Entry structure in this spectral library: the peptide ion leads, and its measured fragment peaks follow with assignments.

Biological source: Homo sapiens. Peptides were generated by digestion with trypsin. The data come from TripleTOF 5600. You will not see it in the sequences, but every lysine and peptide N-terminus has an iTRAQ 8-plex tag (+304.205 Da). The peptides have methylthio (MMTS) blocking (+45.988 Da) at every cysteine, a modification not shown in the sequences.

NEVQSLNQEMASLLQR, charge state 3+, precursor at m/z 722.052
131.069 428
143.103 500
145.108 357
147.110 642
175.118 789 y1
201.124 428 int. SL
201.182 361
203.185 285
205.193 285
216.098 285 int. QS
219.190 357
240.098 214 int. QE-H2O
243.113 214
258.111 214 int. QE
286.157 285
305.209 357
356.147 214
404.283 286
419.270 357
451.316 911
529.341 439 y4
548.307 999 b2
549.300 285
552.372 500
591.380 255
616.377 856 y5
624.321 214
647.384 642
687.416 785 y6
775.426 285 b4
818.453 687 y7
834.493 147
844.459 357 b5-H2O
861.468 143
862.456 789 b5
863.418 143
912.456 214
916.497 170
947.512 571 y8
1189.609 215 y10
Estimated probability: 99%

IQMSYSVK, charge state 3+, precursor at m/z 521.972
104.055 174 Imm-M
136.077 585 Imm-Y
139.085 116
141.101 213
143.109 433
145.104 233
147.109 117
159.111 195
175.121 291
187.113 116
201.185 603
203.184 330
205.192 213
215.122 136
219.193 388
221.197 97
283.048 136
305.210 242 cleaved tag
311.133 77
388.271 77
392.252 97
404.271 116
418.292 616 b1
420.245 143
433.267 97
451.318 999 y1
519.298 122
538.354 97
546.348 350 b2
550.377 155 y2
576.366 77
589.352 99
632.380 77
637.416 224 y3
677.400 114 b3
702.315 77
738.384 97
746.413 77 b4-H2O
764.414 97 b4
887.507 77 y5
Estimated probability: 99%

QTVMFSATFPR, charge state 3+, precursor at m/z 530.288
136.078 318
141.100 337
143.103 521
153.110 377
158.092 384 y1-NH3
162.098 199
171.113 330
175.121 355 y1
199.108 370
201.182 741
205.193 218
219.194 436
235.108 269
255.148 363 y2-NH3
262.150 540
272.174 383 y2
305.213 391 cleaved tag
376.252 218
405.272 208 a1
418.295 999
419.250 783
420.246 536
433.276 535 b1
451.316 787
490.294 259
508.218 214
516.307 689 b2-H2O
520.278 198 y4
534.316 348 b2
550.377 225
623.256 293
633.383 319 b3
644.461 424
647.364 297
651.420 199
678.348 436 y6
747.472 213
764.422 258 b4
825.421 357 y7
956.477 419 y8
Estimated probability: 99%

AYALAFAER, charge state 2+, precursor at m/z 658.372
141.096 34
143.103 41
145.104 41
147.108 23
158.092 28 y1-NH3
175.119 142 y1
201.182 111
203.183 49
205.188 23
219.113 26
219.189 51
221.197 21
235.108 21
256.164 23 int. ALA
269.122 23
287.136 31 y2-NH3
304.163 20 y2
304.227 41
305.214 24 cleaved tag
306.142 31
348.254 21 a1
358.175 21 y3-NH3
376.250 179 b1
505.229 21
539.317 67 b2
593.306 39 y5
610.354 82 b3
706.385 21 y6
723.436 67 b4
777.428 68 y7
794.462 54 b5
940.502 146 y8
1011.533 374
1097.513 33
1097.579 29
1169.641 41
1171.639 39
1173.663 36
1174.636 29
1315.734 999 p
Estimated probability: 99%